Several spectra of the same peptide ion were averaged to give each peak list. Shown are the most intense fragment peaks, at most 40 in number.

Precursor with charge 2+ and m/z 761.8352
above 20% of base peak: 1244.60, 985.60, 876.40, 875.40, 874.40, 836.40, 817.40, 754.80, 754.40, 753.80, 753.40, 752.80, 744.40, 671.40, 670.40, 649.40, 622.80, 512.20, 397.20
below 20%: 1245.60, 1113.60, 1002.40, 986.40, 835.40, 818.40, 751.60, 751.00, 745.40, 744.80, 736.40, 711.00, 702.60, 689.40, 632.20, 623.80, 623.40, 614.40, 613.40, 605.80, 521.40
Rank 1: FMNQQGFGTDYSK (very strong, 99%)
PTMs: none
Monoisotopic mass: 1521.6558 Da
Order not shown by the fragments: F1-M2, N3-Q4, Y11-K13
Fragment matches:
397.20  y3
512.20  y4
613.40  y5
670.40  y6
817.40  y7
874.40  y8
1002.40  y9
1244.60  y11
622.80  y11++
521.40  b4
649.40  b5
1113.60  y10-NH3
632.20  b5-NH3
689.40  b6-NH3
835.40  b7-H2O
836.40  b7-NH3
752.80  parent-H2O++
753.80  parent-NH3++
671.40  y6 isotope
818.40  y7 isotope
875.40  y8 isotope
1245.60  y11 isotope

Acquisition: This one is from Danio rerio. Acquired with CID fragmentation. MS2 resolution: low (0.5 m/z tolerance).